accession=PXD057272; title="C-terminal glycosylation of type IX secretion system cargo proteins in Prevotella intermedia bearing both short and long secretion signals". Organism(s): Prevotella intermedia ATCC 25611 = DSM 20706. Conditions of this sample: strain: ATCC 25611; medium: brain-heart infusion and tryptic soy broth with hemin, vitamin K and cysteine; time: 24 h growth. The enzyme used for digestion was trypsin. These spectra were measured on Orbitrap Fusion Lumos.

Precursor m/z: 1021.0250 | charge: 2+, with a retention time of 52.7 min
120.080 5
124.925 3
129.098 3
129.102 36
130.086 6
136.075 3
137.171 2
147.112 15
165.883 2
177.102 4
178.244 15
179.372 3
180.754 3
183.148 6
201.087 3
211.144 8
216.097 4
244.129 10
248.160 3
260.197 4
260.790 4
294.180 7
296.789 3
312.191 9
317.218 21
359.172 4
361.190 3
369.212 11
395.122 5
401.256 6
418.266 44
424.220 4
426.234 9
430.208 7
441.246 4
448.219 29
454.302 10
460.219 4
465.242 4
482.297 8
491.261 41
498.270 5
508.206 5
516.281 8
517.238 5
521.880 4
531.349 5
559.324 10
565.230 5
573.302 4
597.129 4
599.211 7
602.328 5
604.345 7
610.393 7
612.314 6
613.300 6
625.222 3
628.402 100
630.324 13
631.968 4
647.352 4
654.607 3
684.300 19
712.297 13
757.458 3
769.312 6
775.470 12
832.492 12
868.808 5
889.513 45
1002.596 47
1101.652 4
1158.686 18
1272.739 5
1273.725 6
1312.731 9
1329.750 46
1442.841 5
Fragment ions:
  147.112 y1 +K
  260.197 y2 +L
  317.218 y3 +G
  418.266 y4 +T
  531.349 y5 +I
  628.402 y6 +P
  775.470 y7 +F
  832.492 y8 +G
  889.513 y9 +G
  1002.596 y10 +L
  1158.686 y12 +GV
  1272.739 y13 +N
  1329.750 y14 +G
  1442.841 y15 +L
  448.219 b4
  599.211 b5 +C[+47.9847]
  712.297 b6 +L
  769.312 b7 +G
  129.102 y1-H2O
  130.086 y1-NH3
  610.393 y6-H2O
  757.458 y7-H2O
  1312.731 y14-NH3
  430.208 b4-H2O
  177.102 a2
  684.300 a6
  183.148 int PI-CO
  211.144 int PI
  244.129 int KD
  294.180 int PIT-H2O
  312.191 int PIT
  359.172 int GGFP
  369.212 int PITG
  395.122 int KDC[+47.9847]
  482.297 int PITGL
  508.206 int KDC[+47.9847]L
  120.080 imm(F)
Interpretation: GFKDC[+47.9847]LGNGVLGGFPITGLK
Match probability: 0.90
Calculated mass: 2040.0350 Da | Precursor mass error: +0.2 ppm | Bond coverage: 15 of 19 | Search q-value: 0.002 | Protein match: Elongation factor G (fusA, A0A0S3UJJ2) | Location: 550-569 | Species: Prevotella intermedia | Measured neutral mass: 2040.035 Da | Order taken from the database: G1-D4, G9-V10